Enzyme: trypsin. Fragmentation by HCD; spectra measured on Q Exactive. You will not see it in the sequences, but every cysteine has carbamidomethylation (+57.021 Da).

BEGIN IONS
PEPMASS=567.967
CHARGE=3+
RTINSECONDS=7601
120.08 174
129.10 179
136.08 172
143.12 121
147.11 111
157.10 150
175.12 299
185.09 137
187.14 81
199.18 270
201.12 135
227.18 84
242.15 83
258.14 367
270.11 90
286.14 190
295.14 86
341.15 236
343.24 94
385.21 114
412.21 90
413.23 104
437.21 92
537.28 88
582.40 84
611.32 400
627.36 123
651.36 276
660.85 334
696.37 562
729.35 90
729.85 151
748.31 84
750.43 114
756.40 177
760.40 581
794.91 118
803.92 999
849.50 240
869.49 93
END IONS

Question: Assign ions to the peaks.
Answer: {"175.12": "y1", "199.18": "a2", "227.18": "b2", "413.23": "y3", "627.36": "y5", "729.35": "y12-H2O++", "729.85": "y12-NH3++", "756.40": "y6", "794.91": "y13++", "869.49": "y7"}

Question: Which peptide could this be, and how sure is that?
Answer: ILQTETM(+15.99)IETLTHR (99%)

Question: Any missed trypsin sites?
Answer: No missed cleavages.

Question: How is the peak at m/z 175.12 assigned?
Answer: At m/z 175.12: y1, corresponding to the last residue (R), charge 1+.